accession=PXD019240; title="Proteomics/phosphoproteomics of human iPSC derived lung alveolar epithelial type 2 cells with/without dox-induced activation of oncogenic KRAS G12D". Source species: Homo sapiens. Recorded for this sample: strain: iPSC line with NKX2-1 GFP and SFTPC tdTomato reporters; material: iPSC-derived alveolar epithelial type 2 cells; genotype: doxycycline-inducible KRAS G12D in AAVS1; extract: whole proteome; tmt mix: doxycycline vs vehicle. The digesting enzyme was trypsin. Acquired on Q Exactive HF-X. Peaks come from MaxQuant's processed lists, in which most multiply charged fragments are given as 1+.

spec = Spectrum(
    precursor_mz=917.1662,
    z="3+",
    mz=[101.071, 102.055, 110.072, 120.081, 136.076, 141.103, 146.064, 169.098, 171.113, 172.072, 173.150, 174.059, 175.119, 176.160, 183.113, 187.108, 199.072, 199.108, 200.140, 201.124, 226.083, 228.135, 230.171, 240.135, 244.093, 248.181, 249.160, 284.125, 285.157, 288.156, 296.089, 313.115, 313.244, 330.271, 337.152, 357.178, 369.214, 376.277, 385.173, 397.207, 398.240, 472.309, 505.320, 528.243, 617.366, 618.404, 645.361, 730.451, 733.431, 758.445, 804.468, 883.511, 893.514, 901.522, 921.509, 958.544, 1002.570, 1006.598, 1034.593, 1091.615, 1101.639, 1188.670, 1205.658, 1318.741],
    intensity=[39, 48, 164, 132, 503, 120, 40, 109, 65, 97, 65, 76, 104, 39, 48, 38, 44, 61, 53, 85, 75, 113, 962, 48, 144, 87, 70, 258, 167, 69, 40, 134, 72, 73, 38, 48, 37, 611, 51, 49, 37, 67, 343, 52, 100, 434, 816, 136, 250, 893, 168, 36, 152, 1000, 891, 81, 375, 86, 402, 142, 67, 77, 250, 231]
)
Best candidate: (+42.01)-MNK(+229.16)LYIGNLNESVTPADLEK(+229.16) (confidence 0.99)
Chemical formula: C116[13C]8H203N27[15N]2O38S
Calculated mass: 2748.4774 Da
Mass error: -0.2 ppm
Share of listed intensity explained: 89%
Cleavages seen: 17 of 19
From protein: Insulin-like growth factor 2 mRNA-binding protein 1 (IGF2BP1, Q9NZI8)
Residues: 1-20
Measured neutral mass: 2748.477 Da
Annotation:
E immonium	102.06
Y immonium	136.08
int. PA-CO	141.10
a1	146.06
int. PA	169.10
int. IG	171.11
int. GN	172.07
b1	174.06
int. VT-H2O	183.11
int. SV	187.11
int. TP	199.11
int. NL-CO	200.14
int. VT	201.12
int. NE-H2O	226.08
int. NL	228.14
cleaved tag	230.17
int. NE	244.09
int. PAD	284.13
int. IGN	285.16
int. SVT	288.16
int. LNE	357.18
int. VTPA	369.21
y1	376.28
int. TPAD	385.17
int. PADL	397.21
int. IGNL	398.24
int. NK(+229.16)	472.31
y2	505.32
a3	617.37
y3	618.40
b3	645.36
a4	730.45
y4	733.43
b4	758.45
y5	804.47
y6-H2O	883.51
a5	893.51
y6	901.52
b5	921.51
y7	1002.57
a6	1006.60
b6	1034.59
b7	1091.62
y8	1101.64
y9	1188.67
b8	1205.66
b9	1318.74